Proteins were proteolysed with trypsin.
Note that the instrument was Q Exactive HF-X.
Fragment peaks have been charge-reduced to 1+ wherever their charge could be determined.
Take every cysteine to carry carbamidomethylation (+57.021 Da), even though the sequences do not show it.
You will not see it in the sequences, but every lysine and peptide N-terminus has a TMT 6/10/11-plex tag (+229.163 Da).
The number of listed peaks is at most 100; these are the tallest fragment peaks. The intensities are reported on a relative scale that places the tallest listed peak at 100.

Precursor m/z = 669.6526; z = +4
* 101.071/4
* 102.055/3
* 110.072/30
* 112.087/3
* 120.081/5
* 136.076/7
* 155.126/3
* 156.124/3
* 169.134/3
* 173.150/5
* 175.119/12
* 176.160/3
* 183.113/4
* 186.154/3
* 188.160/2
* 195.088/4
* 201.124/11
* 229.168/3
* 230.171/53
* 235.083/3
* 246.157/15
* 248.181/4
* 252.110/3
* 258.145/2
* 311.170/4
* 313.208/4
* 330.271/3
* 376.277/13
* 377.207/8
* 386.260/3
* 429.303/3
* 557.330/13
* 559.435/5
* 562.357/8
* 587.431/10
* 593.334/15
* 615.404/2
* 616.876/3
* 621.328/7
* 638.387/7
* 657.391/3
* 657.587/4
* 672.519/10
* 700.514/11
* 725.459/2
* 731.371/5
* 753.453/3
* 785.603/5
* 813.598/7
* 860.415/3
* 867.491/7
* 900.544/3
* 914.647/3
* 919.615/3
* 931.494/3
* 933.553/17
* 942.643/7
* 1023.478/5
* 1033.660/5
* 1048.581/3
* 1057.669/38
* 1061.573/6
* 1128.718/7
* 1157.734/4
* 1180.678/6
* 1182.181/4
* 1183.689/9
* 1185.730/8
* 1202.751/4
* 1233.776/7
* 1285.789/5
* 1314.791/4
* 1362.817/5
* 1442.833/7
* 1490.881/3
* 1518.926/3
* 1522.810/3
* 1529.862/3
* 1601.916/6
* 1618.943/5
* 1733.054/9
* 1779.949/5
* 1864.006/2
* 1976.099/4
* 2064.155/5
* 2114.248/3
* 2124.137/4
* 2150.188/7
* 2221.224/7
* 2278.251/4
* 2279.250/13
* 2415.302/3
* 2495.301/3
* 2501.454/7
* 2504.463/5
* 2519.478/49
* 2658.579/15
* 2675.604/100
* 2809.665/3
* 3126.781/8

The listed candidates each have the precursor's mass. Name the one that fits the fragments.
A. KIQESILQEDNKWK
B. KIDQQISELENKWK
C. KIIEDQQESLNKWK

KIIEDQQESLNKWK, listed as C. Count of matched b and y ions: 9 for A, 9 for B and 20 for C.

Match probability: 99%
Peak assignments: Imm-Q at 101.071, Imm-E at 102.055, whole tag at 230.171, y1+ at 376.277, a1+ at 559.435, y2+ at 562.357, b1+ at 587.431, b7++ at 657.391, a2+ at 672.519, b2+ at 700.514, a3+ at 785.603, b3+ at 813.598, y10++ at 867.491, a4+ at 914.647, y3+ at 919.615, b4+ at 942.643, y4+ at 1033.660, b5+ at 1057.669, a6+ at 1157.734, b6+ at 1185.730, y6+ at 1233.776, y7+ at 1362.817, b8+ at 1442.833, y8+ at 1490.881, b9+ at 1529.862, y9-NH3+ at 1601.916, y9+ at 1618.943, y12+ at 1976.099, b12+ at 2114.248, prec+ at 2675.604